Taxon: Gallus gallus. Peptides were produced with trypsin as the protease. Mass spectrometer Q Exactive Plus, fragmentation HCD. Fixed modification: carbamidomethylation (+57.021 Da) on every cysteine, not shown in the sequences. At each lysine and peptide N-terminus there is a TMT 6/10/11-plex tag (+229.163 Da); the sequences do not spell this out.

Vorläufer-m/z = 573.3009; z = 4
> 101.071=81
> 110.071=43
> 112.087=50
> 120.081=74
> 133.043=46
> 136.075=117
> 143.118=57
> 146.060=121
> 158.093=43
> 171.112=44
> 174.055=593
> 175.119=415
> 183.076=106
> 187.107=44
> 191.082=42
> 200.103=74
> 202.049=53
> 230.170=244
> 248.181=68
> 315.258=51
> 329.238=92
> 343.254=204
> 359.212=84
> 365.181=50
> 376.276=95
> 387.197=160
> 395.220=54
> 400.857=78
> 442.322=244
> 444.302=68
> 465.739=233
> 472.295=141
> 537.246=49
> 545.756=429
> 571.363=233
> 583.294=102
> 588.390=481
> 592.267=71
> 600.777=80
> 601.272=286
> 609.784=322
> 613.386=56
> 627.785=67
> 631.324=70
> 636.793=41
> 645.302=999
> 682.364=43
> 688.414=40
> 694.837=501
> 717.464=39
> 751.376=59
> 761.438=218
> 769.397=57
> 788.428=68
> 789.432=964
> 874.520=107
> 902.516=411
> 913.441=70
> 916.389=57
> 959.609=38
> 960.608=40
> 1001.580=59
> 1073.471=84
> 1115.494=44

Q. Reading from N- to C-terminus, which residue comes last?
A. Arginine [R].

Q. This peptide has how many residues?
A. 18 residues.

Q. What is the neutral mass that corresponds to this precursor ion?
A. 2289.174 Da [(m/z − 1.00728) × 4].

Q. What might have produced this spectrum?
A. LVEW[Dioxidation]IVAQCGSSVGRPDR
Match probability: 0.90

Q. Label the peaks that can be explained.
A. Imm-Q 101.071, Imm-R-NH3 112.087, Imm-C(cam) 133.043, int(VA-CO) 143.118, y1-NH3+ 158.093, int(VA) 171.112, y1+ 175.119, int(SV) 187.107, int(AQ) 200.103, whole tag 230.170, a1+ 315.258, b1+ 343.254, y3+ 387.197, b2+ 442.322, y9++ 465.739, y10-NH3++ 537.246, y10++ 545.756, b3+ 571.363, y5-NH3+ 583.294, y11-H2O++ 600.777, y11-NH3++ 601.272, y11++ 609.784, y12-NH3++ 636.793, y12++ 645.302, y6-NH3+ 682.364, y13++ 694.837, y14++ 751.376, a4+ 761.438, y7-NH3+ 769.397, b4+ 789.432, a5+ 874.520, b5+ 902.516, y9-NH3+ 913.441, b6+ 1001.580, y10-NH3+ 1073.471

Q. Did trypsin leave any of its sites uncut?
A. It has none.

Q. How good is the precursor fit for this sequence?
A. Calculated m/z 573.3007 implies an error of +0.3 ppm.

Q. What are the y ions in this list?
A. y1, y3, y9, y10, y11, y12, y13 and y14.